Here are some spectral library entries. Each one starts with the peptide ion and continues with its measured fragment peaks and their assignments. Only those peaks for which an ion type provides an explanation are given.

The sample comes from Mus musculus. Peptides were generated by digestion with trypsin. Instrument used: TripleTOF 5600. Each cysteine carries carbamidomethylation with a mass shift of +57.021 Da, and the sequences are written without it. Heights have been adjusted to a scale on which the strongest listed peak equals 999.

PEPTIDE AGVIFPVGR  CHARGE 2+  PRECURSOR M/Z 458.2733
* 120.08; 125 imm F
* 169.13; 100 internal PV-CO
* 197.13; 38 internal PV
* 214.63; 44 y4(2+)
* 215.12; 62 y2-NH3
* 228.14; 346 b3
* 232.14; 71 y2
* 254.15; 40 internal PVG
* 261.16; 76 internal IF
* 314.18; 56 y3-NH3
* 331.21; 54 y3
* 341.22; 90 b4
* 410.25; 62 y4-H2O
* 411.23; 117 y4-NH3
* 428.26; 735 y4
* 460.29; 62 a5
* 488.29; 89 b5
* 558.31; 71 y5-NH3
* 575.33; 999 y5
* 688.42; 509 y6
* 844.52; 38 y8
Chance of being right: 99%

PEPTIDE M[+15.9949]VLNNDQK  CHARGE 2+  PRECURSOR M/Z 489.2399
* 147.11; 656 y1
* 219.11; 656 a2
* 247.12; 330 b2
* 258.15; 549 y2-NH3
* 275.17; 437 y2
* 618.29; 667 y5
* 731.37; 999 y6
Chance of being right: 98%

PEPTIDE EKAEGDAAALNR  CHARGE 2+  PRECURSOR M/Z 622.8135
* 240.13; 105 b2-H2O
* 258.14; 19 b2
* 289.16; 15 y2
* 311.17; 29 b3-H2O
* 329.18; 48 b3
* 357.18; 22 y7-NH3(2+)
* 402.25; 15 y3
* 473.28; 37 y4
* 544.32; 66 y5
* 558.29; 25 y11(2+)
* 613.81; 70 precursor-H2O(2+)
* 614.29; 15 precursor-NH3(2+)
* 615.36; 76 y6
* 730.39; 29 y7
* 787.41; 136 y8
* 898.44; 15 y9-H2O
* 916.44; 33 y9
* 969.48; 12 y10-H2O
* 987.48; 210 y10
* 1244.62; 999 precursor
Chance of being right: 99%